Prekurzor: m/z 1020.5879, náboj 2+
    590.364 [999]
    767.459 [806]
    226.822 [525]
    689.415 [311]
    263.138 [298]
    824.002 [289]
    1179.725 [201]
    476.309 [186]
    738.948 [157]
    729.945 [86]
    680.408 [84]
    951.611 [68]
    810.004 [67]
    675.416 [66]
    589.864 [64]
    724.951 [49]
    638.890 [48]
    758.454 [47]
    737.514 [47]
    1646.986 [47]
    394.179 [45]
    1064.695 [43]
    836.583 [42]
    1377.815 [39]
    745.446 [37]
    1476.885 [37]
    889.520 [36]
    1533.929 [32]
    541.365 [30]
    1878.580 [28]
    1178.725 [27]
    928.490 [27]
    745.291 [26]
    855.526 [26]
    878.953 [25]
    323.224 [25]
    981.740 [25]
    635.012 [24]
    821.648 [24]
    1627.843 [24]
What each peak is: 263.138 (y(2)+), 394.179 (y(3)+), 638.890 (b(6)++), 680.408 (b(7)-H2O++), 689.415 (b(7)++), 729.945 (b(8)-H2O++), 737.514 (b(1)+), 738.948 (b(8)++), 758.454 (b(9)-H2O++), 767.459 (b(9)++), 824.002 (b(10)++), 836.583 (b(2)+), 889.520 (b(11)++), 951.611 (b(3)+), 1064.695 (b(4)+), 1179.725 (b(5)+), 1377.815 (b(7)+), 1476.885 (b(8)+), 1646.986 (b(10)+)
Best hit: [+304.2071]-K[+304.2071]VDIDPTVGLMPF (prob. 99%)
Mods: a TMTpro tag on the N-terminus and a TMTpro tag on K1
Elemental formula: C82[13C]14H156N16[15N]4O25S
Error: -0.5 ppm
Matched intensity: 54%
Bonds covered: 11 of 12
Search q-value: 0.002
Species: Bdellovibrio bacteriovorus
Measured neutral mass: 2039.161 Da
Specificity: one end was not made by the enzyme
Order taken from the database: P12-F13

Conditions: Digestion protease: trypsin. Spectra from Orbitrap Fusion Lumos.